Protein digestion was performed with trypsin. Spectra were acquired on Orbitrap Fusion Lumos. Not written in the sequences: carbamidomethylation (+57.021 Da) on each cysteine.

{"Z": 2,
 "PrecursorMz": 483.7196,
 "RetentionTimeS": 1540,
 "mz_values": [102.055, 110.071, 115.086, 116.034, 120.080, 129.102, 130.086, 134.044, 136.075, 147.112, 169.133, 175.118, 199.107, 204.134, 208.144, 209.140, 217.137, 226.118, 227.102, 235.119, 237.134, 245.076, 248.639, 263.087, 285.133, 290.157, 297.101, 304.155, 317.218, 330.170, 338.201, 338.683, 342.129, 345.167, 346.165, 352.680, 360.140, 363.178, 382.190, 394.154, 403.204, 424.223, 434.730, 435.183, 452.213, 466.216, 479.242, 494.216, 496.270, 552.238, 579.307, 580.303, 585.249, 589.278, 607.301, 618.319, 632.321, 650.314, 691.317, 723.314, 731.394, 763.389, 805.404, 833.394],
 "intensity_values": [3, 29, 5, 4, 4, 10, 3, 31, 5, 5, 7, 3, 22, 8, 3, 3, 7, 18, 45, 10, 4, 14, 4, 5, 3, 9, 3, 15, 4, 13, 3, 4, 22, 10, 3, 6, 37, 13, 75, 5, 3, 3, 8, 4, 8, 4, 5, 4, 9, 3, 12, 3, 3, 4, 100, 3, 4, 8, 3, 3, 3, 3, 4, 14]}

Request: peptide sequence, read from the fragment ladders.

The precursor at m/z 483.7196 with charge 2+ has a neutral mass of 965.425 Da.

The y-ion series, read from the C-terminus, with a start of 19.018 (water plus a proton):
y1 134.044: +115.026 = D
y2 263.087: +129.043 = E
y3 360.140: +97.053 = P
y5 585.249: +225.109 = a mass that would fit P + Q
From the last y ion to the whole peptide (MH+): 381.18 = an unread stretch

b-ion series, N-terminus onward, starting at 1.007 (a proton):
b 382.190: +381.183 = an unread stretch
b 479.242: +97.052 = P
b 607.301: +128.059 = Q
b 833.394: +226.093 = a mass that would fit E + P
Interval from the last b ion to the full peptide (MH+ less H2O): 115.03 = D

These singly charged ions give only part of the sequence: (381.183 Da)PQPED.

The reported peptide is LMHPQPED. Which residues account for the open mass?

LMH weighs 381.183, for the gap of 381.183.
Its calculated mass is 965.428 Da, and the precursor gives 965.425.

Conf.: fairly high
Peak annotations: Imm-E 102.055, Imm-H 110.071, y1-18 116.034, y1 134.044, internal PE-28 199.107, a2 217.137, internal PQ 226.118, internal PE 227.102, internal HP 235.119, y2-18 245.076, y2 263.087, b5^2+ 304.155, y3-18 342.129, b6^2+ 352.680, y3 360.140, internal HPQ 363.178, b3 382.190, internal PQPE 452.213, b4 479.242, internal MHPQ 494.216, a5 579.307, y5 585.249, b5 607.301, a7 805.404, b7 833.394